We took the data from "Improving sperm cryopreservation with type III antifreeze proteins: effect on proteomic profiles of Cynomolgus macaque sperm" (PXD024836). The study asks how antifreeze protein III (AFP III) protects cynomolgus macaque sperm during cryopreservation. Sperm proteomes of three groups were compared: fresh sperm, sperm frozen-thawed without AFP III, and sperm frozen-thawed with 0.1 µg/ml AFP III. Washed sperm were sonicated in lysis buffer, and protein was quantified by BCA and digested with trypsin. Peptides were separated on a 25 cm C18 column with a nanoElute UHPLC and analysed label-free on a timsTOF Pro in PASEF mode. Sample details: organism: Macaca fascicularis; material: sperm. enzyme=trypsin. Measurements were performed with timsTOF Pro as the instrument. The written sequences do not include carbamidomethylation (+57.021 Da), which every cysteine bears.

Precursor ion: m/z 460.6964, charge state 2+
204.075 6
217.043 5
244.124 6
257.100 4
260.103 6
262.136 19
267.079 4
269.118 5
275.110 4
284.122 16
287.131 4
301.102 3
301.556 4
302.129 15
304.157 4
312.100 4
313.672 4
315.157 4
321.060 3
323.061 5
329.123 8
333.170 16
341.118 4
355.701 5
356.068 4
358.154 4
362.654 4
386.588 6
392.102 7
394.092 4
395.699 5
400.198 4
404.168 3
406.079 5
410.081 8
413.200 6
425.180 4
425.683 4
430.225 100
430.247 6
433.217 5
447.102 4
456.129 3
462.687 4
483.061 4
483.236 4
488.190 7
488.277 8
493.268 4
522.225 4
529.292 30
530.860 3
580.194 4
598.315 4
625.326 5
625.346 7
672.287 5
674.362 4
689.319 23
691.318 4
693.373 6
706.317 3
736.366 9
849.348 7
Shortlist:
- ACCVPADK, confident, 99%
PTMs: only the fixed ones | Chemical formula: C36H61N11O13S2 | Precursor error: -11.9 ppm | Explained intensity: 53% | Bonds covered: 6 of 7 | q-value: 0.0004 | Stretches of unproven order: D7-K8
Interpreted peaks: y2+ = 262.136; y3+ = 333.170; y4+ = 430.225; y5+ = 529.292; y6+ = 689.319; y7+ = 849.348; y7++ = 425.180; b3+ = 392.102; y2-H2O+ = 244.124; y3-H2O+ = 315.157; y4-NH3+ = 413.200; y6-NH3+ = 672.287; a2+ = 204.075; int CV = 260.103; int PAD = 284.122; y7++ iso1 = 425.683